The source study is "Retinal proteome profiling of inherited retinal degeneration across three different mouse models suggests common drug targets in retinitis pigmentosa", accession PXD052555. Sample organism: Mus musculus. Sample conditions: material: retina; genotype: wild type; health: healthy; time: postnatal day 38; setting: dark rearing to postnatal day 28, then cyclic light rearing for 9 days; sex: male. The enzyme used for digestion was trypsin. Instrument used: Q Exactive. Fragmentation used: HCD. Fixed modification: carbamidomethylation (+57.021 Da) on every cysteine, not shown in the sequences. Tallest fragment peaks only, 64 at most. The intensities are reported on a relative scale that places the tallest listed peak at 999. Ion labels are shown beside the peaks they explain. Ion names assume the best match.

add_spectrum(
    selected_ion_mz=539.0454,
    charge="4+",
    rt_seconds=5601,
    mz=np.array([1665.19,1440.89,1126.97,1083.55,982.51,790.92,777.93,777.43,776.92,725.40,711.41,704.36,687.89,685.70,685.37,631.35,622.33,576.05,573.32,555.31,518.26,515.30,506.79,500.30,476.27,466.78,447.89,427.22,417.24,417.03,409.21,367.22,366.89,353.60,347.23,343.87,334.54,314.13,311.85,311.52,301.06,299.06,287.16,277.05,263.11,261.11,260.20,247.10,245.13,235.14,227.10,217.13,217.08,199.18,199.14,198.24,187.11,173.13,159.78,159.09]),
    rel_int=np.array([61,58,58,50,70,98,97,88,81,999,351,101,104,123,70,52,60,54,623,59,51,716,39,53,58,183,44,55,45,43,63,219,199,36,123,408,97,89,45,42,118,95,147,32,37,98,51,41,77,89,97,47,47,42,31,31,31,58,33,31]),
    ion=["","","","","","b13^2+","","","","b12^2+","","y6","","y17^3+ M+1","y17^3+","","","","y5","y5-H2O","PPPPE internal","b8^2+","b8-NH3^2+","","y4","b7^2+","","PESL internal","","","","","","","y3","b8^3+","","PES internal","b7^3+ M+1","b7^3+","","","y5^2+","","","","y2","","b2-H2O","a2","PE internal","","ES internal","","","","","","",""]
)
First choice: VYFRLPRPPPPEMPESLK (confidence 90%)
Molecular formula: C101H157N25O25S | Calculated mass: 2152.1503 Da | Explained intensity: 62% | Bond coverage: 8 of 17 | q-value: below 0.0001 | Taxon: Mus musculus | Neutral mass: 2152.152 Da | Residues the ladder does not order: Y2-R7, P9-E12, L17-K18